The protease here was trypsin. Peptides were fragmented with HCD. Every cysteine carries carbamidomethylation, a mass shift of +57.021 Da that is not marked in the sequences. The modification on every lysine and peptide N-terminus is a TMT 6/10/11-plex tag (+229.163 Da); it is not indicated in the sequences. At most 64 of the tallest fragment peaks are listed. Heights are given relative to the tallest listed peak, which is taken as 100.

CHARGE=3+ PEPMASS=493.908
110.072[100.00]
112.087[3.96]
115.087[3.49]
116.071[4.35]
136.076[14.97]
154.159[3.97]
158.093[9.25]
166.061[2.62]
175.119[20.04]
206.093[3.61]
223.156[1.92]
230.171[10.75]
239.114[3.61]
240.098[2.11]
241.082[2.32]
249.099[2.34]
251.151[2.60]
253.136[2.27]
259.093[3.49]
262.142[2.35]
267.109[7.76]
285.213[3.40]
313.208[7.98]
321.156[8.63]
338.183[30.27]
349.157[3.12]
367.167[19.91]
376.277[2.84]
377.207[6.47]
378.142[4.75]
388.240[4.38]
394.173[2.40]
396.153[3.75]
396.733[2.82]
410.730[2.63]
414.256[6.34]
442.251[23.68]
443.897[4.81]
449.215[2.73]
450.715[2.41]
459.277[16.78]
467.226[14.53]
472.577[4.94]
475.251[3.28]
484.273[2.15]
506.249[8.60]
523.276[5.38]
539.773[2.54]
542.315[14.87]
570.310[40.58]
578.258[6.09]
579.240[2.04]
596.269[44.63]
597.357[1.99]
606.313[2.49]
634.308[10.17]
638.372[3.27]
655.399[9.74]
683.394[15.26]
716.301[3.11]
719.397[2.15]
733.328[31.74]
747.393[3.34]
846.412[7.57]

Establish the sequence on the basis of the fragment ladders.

Precursor record: m/z 493.908 | charge 3+ | neutral mass 1478.702 Da.

Here is the y series, read from the C-terminus and starting from water plus a proton (19.018):
y1 175.119: +156.101 = R
y2 338.183: +163.064 = Y
y3 467.226: +129.043 = E
y4 596.269: +129.043 = E
y5 733.328: +137.059 = H
y6 846.412: +113.084 = L/I
MH+ minus the last y ion: 633.30 = residues not identified by this step

Take a proton (1.007) as the start and read the b series from the N-terminus:
b1 377.207: +376.200 = M(+15.99) with the terminal +229.16
b2 506.249: +129.042 = E
b3 634.308: +128.059 = Q
b4 747.393: +113.085 = L/I

Matched peptide: M(+15.99)EQLHEEYR. Calculated mass: 1478.703 Da. The mass differences alone cannot distinguish L from I.

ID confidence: 99%
Marked peaks:
m/z 110.072: imm. H
m/z 112.087: imm. R-NH3
m/z 136.076: imm. Y
m/z 158.093: y1-NH3
m/z 175.119: y1
m/z 223.156: int. LH-CO
m/z 230.171: intact tag
m/z 239.114: int. HE-CO
m/z 241.082: int. EE-H2O
m/z 249.099: int. HE-H2O
m/z 251.151: int. LH
m/z 259.093: int. EE
m/z 267.109: int. HE
m/z 321.156: y2-NH3
m/z 338.183: y2
m/z 367.167: y5(2+)
m/z 377.207: b1
m/z 378.142: int. HEE-H2O
m/z 396.153: int. HEE
m/z 442.251: b2-CH4SO
m/z 449.215: y3-H2O
m/z 467.226: y3
m/z 472.577: precursor-CH4SO(3+)
m/z 506.249: b2
m/z 570.310: b3-CH4SO
m/z 578.258: y4-H2O
m/z 579.240: y4-NH3
m/z 596.269: y4
m/z 606.313: a3
m/z 634.308: b3
m/z 683.394: b4-CH4SO
m/z 716.301: y5-NH3
m/z 719.397: a4
m/z 733.328: y5
m/z 747.393: b4
m/z 846.412: y6